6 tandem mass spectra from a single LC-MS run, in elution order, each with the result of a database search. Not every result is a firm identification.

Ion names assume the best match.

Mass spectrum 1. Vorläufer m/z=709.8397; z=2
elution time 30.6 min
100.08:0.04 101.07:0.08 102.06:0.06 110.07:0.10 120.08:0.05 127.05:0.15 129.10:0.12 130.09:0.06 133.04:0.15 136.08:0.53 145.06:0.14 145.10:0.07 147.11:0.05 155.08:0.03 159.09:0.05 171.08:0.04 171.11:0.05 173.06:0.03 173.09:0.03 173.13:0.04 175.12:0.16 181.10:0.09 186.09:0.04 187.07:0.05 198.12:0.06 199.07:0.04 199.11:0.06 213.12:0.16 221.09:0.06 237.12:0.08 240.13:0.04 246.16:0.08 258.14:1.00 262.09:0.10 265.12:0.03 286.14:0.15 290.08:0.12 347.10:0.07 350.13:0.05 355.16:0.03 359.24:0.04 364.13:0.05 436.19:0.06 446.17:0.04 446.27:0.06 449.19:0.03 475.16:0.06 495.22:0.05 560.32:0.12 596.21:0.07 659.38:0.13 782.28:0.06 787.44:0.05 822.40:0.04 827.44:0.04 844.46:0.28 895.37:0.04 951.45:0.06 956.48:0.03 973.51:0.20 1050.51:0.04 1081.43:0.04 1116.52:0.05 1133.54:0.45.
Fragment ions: y1 +R (175.12), y2 +A (246.16), y3 +L (359.24), y4 +S (446.27), y5 +N (560.32), y6 +V (659.38), y7 +Q (787.44), y8 +G (844.46), y9 +E (973.51), y10 +C(cam) (1133.54), b1 +(cam)-D (173.06), b2 +I (286.14), b3 +C(cam) (446.17), y8-NH3 (827.44), y9-NH3 (956.48), y10-NH3 (1116.52), a1 (145.06), a2 (258.14), GQ internal (186.09), EG internal (187.07), C(cam)E-CO internal (262.09), C(cam)E internal (290.08), C(cam)EG internal (347.10), C(cam)EGQ internal (475.16), imm Q (101.07), imm E (102.06), imm C(cam) (133.04)
First choice: (cam)-DIC(cam)EGQVNSLAR
Est. probability: 75%
Next best: D(cam)IC(cam)EGQVNSLAR [15%]
Positional isomers that this scan does not fully resolve.
Organism: Equus caballus
Measured neutral mass: 1417.665 Da

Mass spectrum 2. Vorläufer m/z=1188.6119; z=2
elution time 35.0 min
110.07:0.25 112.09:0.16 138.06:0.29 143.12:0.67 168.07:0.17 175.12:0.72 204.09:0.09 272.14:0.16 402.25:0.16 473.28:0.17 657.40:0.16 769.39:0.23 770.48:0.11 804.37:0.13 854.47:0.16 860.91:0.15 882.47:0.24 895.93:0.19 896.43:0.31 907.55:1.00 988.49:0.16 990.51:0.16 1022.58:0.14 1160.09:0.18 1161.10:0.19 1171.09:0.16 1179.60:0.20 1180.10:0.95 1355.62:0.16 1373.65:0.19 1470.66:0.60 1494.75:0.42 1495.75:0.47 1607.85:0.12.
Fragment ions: y1 +R (175.12), y3 +LN (402.25), y4 +A (473.28), y6 +AL (657.40), y7 +L (770.48), y8 +H (907.55), y13 (1494.75), y17^2+ (990.51), b6 (769.39), b7 +L (882.47), b11 (1355.62), b15^2+ (895.93), y2-NH3 (272.14), a1 (143.12), a7 (854.47), precursor-H2O^2+ (1179.60), precursor-NH3^2+ (1180.10), imm H (110.07), imm R-NH3 (112.09), b15^2+ iso1 (896.43), y13 iso1 (1495.75)
First choice: (cam)-LPESERLPC(cam)SENHLALALNR
Est. probability: 60%
Next best: LPE(cam)SERLPC(cam)SENHLALALNR [10%]
Positional isomers that this scan does not fully resolve.
Measured neutral mass: 2375.209 Da

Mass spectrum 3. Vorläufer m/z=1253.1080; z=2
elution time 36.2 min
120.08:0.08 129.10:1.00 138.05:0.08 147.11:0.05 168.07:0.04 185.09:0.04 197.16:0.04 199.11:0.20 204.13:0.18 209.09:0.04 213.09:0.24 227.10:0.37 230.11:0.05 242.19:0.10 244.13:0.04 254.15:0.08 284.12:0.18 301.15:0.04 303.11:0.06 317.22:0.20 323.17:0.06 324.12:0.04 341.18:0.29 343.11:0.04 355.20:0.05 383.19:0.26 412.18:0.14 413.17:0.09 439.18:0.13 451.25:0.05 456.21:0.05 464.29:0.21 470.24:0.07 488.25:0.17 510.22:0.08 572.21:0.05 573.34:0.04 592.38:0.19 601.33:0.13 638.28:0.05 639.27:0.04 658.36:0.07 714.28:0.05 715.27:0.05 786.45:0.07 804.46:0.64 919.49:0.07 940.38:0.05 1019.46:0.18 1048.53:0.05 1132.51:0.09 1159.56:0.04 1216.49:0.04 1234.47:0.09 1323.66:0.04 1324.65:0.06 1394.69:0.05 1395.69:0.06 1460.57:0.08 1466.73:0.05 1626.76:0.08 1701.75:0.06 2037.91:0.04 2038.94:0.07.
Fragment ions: y1 +K (147.11), y2 +G (204.13), y3 +L (317.22), y4 +F (464.29), y5 +K (592.38), y7 +PD (804.46), y8 +D (919.49), y9 +E (1048.53), y11 +FQ(deam) (1324.65), y12 +A (1395.69), y14 +C(cam)A (1626.76), y18 (2037.91), y18^2+ (1019.46), y20^2+ +PE (1132.51), b2 +LK (242.19), b15 (1701.75), y1-H2O (129.10), y7-H2O (786.45), y10-H2O (1159.56), b4-NH3 (451.25), PDA internal (284.12), C(cam)AA internal (303.11), PDK internal (341.18), KPE internal (355.20), PDAQ internal (412.18), EPDA internal (413.17), PEPD internal (439.18), DPDK internal (456.21), PDKF internal (488.25), PEPDA internal (510.22), PDAQC(cam) internal (572.21), PDKFL internal (601.33), PEPDAQ internal (638.28), PDKFLG internal (658.36), imm F (120.08)
First choice: LKPEPDAQC(cam)AAFQ(deam)EDPDKFLGK
Est. probability: 90%
PTMs: carbamidomethylation on C9 and deamidation on Q13
Error: +4.8 ppm
Backbone bonds with an ion: 13 of 21
Measured neutral mass: 2504.201 Da
Order not shown by the fragments: L1-K2, P3-E4, P5-Q8, C9-A10, F12-Q13, P16-D17

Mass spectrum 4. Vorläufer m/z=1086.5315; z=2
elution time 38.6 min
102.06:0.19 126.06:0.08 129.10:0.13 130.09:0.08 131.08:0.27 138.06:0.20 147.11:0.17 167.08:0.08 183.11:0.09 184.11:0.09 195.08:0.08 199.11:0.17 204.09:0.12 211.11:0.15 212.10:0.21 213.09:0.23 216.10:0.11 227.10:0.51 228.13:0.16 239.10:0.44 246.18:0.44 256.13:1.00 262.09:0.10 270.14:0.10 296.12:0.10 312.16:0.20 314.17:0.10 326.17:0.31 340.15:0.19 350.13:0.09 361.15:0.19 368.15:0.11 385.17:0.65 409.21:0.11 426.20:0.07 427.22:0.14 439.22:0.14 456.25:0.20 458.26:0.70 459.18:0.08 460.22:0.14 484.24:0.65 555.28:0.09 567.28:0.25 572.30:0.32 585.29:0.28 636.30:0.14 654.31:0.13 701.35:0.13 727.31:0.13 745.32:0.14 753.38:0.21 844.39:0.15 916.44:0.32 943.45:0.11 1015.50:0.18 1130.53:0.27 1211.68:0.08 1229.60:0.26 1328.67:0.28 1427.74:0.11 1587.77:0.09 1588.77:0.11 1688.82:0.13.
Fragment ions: y1 +K (147.11), y2 +V (246.18), y4 +PD (458.26), y5 +N (572.30), y6 +E (701.35), y8 +SQ (916.44), y9 +V (1015.50), y10 +D (1130.53), y11 +V (1229.60), y12 +V (1328.67), y13 +V (1427.74), y14 +C(cam) (1587.77), y15 +T (1688.82), b2 +(cam)-TP (256.13), b3 +E (385.17), b4 +V (484.24), b5 +T (585.29), b6 +C(cam) (745.32), b7 +V (844.39), b8 +V (943.45), y1-H2O (129.10), y1-NH3 (130.09), y5-NH3 (555.28), b5-H2O (567.28), b6-H2O (727.31), a1 (131.08), a2 (228.13), a4 (456.25), NP-CO internal (184.11), PE-CO internal (199.11), NP internal (212.10), PD internal (213.09), SQ internal (216.10), PE internal (227.10), TC(cam) internal (262.09), PDV internal (312.16), VVD internal (314.17), PEV internal (326.17), VTC(cam) internal (361.15), NPDV internal (426.20), PEVT internal (427.22), SQEN internal (459.18), VTC(cam)V internal (460.22), imm E (102.06), y14 iso1 (1588.77)
First choice: (cam)-TPEVTC(cam)VVVDVSQENPDVK
Est. probability: 70%
Next best: TPE(cam)VTC(cam)VVVDVSQENPDVK [5%]
Positional isomers that this scan does not fully resolve.
Measured neutral mass: 2171.048 Da

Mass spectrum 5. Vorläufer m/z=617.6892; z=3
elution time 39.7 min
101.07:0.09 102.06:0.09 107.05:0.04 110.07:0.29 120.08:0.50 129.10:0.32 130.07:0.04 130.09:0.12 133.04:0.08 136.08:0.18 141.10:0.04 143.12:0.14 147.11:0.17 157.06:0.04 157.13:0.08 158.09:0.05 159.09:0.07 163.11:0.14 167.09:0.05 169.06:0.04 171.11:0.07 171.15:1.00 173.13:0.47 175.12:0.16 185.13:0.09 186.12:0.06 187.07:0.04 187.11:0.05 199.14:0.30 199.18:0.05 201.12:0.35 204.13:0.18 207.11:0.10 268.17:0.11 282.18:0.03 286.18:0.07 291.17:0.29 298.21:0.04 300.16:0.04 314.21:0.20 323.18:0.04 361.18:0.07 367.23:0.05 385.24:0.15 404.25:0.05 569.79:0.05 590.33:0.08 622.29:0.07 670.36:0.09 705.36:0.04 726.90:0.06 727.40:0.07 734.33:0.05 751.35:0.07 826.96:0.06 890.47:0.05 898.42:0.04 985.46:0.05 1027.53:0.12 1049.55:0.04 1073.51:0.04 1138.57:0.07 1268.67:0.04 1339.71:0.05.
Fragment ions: y1 +K (147.11), y2 +G (204.13), y3 +S (291.17), y4 +L (404.25), y5 +W (590.33), y6 +D (705.36), y7 +K(cam) (890.47), y8 +H (1027.53), y10 +IQ (1268.67), y11 +A (1339.71), y11^2+ (670.36), y12^2+ +L (726.90), y14^2+ +SI (826.96), b2 +VV (199.14), b3 +S (286.18), y1-H2O (129.10), y1-NH3 (130.09), y2-H2O (186.12), y2-NH3 (187.11), y9-NH3 (1138.57), y9-NH3^2+ (569.79), b3-H2O (268.17), a2 (171.15), LA-CO internal (157.13), SI-CO internal (173.13), LA internal (185.13), SI internal (201.12), ILA internal (298.21), SIL internal (314.21), HK(cam) internal (323.18), SILA internal (385.24), imm Q (101.07), imm H (110.07), imm W (159.09), y12^2+ iso1 (727.40)
First choice: VVSILAIQHK(cam)DWLSGK
Est. probability: 80%
Next best: VVSILAIQH(cam)KDWLSGK [5%]
Positional isomers that this scan does not fully resolve.
Measured neutral mass: 1850.046 Da

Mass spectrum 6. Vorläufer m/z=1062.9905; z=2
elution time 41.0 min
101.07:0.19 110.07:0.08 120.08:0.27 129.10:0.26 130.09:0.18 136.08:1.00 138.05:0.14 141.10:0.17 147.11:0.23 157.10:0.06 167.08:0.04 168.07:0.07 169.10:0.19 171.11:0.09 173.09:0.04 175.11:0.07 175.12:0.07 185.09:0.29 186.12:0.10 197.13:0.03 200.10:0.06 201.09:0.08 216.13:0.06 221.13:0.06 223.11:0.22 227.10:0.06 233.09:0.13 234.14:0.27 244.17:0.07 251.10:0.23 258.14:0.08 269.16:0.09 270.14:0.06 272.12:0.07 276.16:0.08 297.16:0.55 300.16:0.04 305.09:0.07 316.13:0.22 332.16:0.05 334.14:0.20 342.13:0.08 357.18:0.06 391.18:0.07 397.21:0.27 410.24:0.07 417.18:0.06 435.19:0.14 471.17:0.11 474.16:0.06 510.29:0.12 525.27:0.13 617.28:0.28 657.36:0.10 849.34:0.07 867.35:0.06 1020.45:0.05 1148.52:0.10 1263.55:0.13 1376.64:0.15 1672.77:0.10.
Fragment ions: y1 +K (147.11), y2 +S (234.14), y3 +Y (397.21), y4 +L (510.29), y5 +F (657.36), y10 (1148.52), y11 +D (1263.55), y12 +L (1376.64), y15 +PAQ (1672.77), b2 +YS (251.10), y1-H2O (129.10), y1-NH3 (130.09), y2-H2O (216.13), b2-H2O (233.09), b3-H2O (334.14), b4-H2O (435.19), a2 (223.11), PA-CO internal (141.10), PA internal (169.10), AQ internal (200.10), TPA internal (270.14), PAQ internal (297.16), TTP internal (300.16), QLD internal (357.18), PAQL internal (410.24), PAQLD internal (525.27), imm Q (101.07), imm F (120.08), imm Y (136.08)
First choice: YSTTPAQLDSD(-h2o)GSYFLYSK
Est. probability: 30%
Next best: YSTTPAQLDS(-h2o)DGSYFLYSK [25%]; YSTTPAQLDSDGS(-h2o)YFLYSK [25%]
Positional isomers that this scan does not fully resolve.
Measured neutral mass: 2123.966 Da

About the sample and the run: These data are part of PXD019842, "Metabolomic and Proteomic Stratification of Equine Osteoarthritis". Derived from Equus caballus. Synovial fluid from horses with varying osteoarthritis severity was analysed by label-free proteomics, both native and after ProteoMiner depletion. The study aims to find protein markers that stratify osteoarthritis severity. Sample conditions: material: synovial fluid; extract: native (no depletion). Cleavage enzyme: trypsin. MS instrument: Q Exactive.